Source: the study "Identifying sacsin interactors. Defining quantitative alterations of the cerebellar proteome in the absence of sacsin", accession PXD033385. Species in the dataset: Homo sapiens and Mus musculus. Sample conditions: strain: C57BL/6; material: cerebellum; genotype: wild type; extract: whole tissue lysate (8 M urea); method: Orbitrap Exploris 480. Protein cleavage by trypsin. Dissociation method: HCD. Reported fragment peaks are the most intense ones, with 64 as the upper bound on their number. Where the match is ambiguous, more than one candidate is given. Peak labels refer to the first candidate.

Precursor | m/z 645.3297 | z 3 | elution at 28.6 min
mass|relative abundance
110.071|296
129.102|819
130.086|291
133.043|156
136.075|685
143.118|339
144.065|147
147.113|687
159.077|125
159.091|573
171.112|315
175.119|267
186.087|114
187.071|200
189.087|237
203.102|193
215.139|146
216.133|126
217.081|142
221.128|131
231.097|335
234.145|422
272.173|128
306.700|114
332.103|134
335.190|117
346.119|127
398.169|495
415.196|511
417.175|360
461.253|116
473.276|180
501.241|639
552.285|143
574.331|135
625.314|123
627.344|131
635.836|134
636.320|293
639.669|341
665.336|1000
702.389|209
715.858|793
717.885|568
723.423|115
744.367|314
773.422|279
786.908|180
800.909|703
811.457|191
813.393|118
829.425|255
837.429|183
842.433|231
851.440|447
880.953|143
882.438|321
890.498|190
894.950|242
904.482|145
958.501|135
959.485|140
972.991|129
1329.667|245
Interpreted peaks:
mz,ion
175.119,y1 +R
473.276,y4 +VAQ
723.423,y6 +HL
552.285,y9^2+ +NEH
1329.667,y11 +PE
665.336,y11^2+
715.858,y12^2+ +T
800.909,y14^2+ +GI
882.438,y15^2+ +Y
171.112,b2 +VA
702.389,b7
143.118,a2
110.071,H immonium
136.075,Y immonium
Proposed peptide: VAYGITPENEHHLVAQR (0.90)
Calculated mass: 1932.9806 Da
Precursor error: -6.9 ppm
Protein: Sodium-dependent noradrenaline transporter (Slc6a2, O55192)
Residues: 588-604
Order not fixed by the main ion series: V1-A2, G4-I5, N9-H11, H12-L13, V14-Q16